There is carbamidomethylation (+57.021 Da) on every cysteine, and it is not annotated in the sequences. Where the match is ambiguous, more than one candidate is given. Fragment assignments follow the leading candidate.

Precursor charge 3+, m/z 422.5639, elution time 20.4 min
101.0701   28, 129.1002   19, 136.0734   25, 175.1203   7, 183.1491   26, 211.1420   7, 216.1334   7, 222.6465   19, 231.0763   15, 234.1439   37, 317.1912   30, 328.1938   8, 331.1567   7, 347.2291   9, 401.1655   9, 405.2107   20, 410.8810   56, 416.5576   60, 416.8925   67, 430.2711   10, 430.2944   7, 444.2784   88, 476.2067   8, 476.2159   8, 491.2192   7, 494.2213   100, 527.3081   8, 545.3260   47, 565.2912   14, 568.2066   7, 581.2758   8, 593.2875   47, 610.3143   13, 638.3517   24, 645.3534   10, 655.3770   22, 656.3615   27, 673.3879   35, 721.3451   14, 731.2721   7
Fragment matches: {"234.1439": "y2", "347.2291": "y3", "444.2784": "y4", "222.6465": "y4^2", "545.3260": "y5", "673.3879": "y6", "216.1334": "b2", "331.1567": "b3", "494.2213": "b4", "593.2875": "b5", "721.3451": "b6", "129.1002": "y1-H2O", "527.3081": "y5-H2O", "655.3770": "y6-H2O", "656.3615": "y6-NH3", "328.1938": "y6-H2O^2", "476.2159": "b4-H2O", "565.2912": "a5", "416.5576": "parent-H2O^3", "416.8925": "parent-NH3^3", "183.1491": "internal PI-CO", "211.1420": "internal PI", "101.0701": "imm. Q", "136.0734": "imm. Y"}
Peptide call: KSDYVQTPISK
Confidence in the match: 99%
Modified residues: none; Theoretical neutral mass: 1264.6663 Da; Mass error: +2.8 ppm; Matched intensity: 75%; Cleavages seen: 8 of 10; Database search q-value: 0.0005

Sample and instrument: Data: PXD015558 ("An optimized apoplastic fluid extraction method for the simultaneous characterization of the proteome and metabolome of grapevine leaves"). The sample was taken from Vitis vinifera. Enzymatic digestion was performed using trypsin. Which instrument? TripleTOF 6600.